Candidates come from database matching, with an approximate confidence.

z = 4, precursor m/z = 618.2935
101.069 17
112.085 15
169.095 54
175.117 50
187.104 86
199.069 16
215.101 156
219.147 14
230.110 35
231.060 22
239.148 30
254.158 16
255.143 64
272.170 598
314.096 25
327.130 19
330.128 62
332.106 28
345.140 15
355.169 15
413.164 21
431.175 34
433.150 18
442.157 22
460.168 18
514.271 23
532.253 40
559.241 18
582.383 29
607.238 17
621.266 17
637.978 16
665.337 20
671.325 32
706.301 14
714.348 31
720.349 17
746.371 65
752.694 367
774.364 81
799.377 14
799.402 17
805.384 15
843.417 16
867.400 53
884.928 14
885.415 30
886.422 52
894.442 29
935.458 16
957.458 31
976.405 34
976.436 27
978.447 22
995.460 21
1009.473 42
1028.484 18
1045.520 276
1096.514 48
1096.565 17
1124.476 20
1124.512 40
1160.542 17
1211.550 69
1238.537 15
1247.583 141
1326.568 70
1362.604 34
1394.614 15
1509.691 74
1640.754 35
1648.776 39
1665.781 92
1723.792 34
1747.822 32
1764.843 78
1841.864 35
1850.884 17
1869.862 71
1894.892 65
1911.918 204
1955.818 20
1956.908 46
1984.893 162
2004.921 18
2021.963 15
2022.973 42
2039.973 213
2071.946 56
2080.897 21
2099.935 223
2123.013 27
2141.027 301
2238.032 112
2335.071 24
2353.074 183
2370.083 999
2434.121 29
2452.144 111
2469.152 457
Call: VDDTQFVRFDSDAASQRMEPR
How sure: firm, 99%
Modifications: none
Formula: C103H160N32O37S
Matched intensity: 54%
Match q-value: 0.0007
Protein: HLA class I histocompatibility antigen, A alpha chain (HLA-A, P04439)
Protein positions: 52-72
Observed mass: 2469.145 Da
Fragment annotation: 272.170 is y2+; 752.694 is y19+++; 2141.027 is y18+; 1045.520 is y9+; 2039.973 is y17+; 1911.918 is y16+; 2353.074 is y20-H2O+; 215.101 is b2+; 1247.583 is y11+; 2238.032 is y19-H2O+; 1665.781 is y14+; 187.104 is a2+; 1764.843 is y15+; 1509.691 is y13+; 1894.892 is y16-NH3+; 255.143 is y2-NH3+; 330.128 is b3+; 886.422 is y7-NH3+; 175.117 is y1+; 2022.973 is y17-NH3+; 532.253 is y4+; 1648.776 is y14-NH3+; 230.110 is int(TQ); 1362.604 is y12+; 431.175 is b4+; 1747.822 is y15-NH3+; 671.325 is y5-NH3+; 714.348 is y18+++; 957.458 is y8-NH3+; 885.415 is y7-H2O+; 332.106 is int(DDT); 2123.013 is y18-H2O+; 314.096 is int(DDT-H2O); 514.271 is y9-H2O++; 231.060 is int(DD); 413.164 is b4-H2O+; 327.130 is int(DTQ-H2O); 460.168 is int(DDTQ); 559.241 is b5+; 1028.484 is y9-NH3+; 101.069 is imm. Q; 1160.542 is y10+; 637.978 is y16+++; 254.158 is y2-H2O+; 112.085 is imm. R-NH3; 2021.963 is y17-H2O+; 805.384 is b7+; 345.140 is int(DTQ); 799.377 is y6-NH3+; 706.301 is b6+

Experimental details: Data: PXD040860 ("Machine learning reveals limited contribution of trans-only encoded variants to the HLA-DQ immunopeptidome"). This one is from Homo sapiens. The sample: run type: fraction series; strain: IHW09031; material: HLA-homozygous B lymphoblastoid cells; medium: RPMI with 15% fetal bovine serum and sodium pyruvate; extract: HLA-DQ-bound peptides (SPVL3 antibody affinity eluate); fraction: RP-HPLC fraction 20. The workflow contained no protease digestion step. The measurements were made on TripleTOF 5600.